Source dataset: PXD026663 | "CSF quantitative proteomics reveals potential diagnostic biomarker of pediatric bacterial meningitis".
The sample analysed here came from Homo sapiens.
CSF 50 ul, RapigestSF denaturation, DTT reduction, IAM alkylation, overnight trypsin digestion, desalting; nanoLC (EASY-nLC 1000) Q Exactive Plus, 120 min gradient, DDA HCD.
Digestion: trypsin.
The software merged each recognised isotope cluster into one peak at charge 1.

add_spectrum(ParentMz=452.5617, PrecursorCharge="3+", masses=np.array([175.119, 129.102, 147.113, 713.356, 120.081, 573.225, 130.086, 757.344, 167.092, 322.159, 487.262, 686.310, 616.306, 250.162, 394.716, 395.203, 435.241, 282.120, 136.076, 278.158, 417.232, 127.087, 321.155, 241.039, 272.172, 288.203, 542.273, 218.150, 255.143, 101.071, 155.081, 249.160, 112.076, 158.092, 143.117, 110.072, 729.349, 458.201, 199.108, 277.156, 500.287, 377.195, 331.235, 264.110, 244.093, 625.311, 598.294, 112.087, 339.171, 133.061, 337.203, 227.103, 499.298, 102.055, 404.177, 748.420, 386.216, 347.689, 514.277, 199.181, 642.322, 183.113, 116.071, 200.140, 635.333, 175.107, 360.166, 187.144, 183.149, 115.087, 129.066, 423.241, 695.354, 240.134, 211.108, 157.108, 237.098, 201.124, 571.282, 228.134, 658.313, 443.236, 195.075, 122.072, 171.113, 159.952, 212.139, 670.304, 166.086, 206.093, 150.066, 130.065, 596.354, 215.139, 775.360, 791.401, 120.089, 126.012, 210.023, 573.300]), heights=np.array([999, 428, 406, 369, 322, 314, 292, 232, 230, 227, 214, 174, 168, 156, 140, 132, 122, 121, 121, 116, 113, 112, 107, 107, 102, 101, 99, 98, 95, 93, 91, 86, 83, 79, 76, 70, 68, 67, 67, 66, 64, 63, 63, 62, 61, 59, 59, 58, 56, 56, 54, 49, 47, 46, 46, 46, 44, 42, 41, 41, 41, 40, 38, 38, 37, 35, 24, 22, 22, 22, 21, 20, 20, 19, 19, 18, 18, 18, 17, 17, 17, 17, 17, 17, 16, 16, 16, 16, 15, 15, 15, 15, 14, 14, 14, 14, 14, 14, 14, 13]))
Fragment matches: y1 = 175.119; y2 = 272.172; y3 = 386.216; y4 = 487.262; y5 = 616.306; y6 = 713.356; b2 = 282.120; b3 = 395.203; b4 = 542.273; y1-H2O = 157.108; y1-NH3 = 158.092; y2-NH3 = 255.143; y5-H2O = 598.294; y6-H2O = 695.354; b2-H2O = 264.110; b3-H2O = 377.195; b5-H2O = 625.311; a1 = 167.092; a4 = 514.277; Imm-E = 102.055; Imm-H = 110.072; Imm-R-NH3 = 112.087; Imm-F = 120.081
Possible sequences:
1. [Carbamidomethyl]-HSIFTPETNPR: tentative
2. H[Carbamidomethyl]SIFTPETNPR: speculative
Precursor neutral mass: 1354.663 Da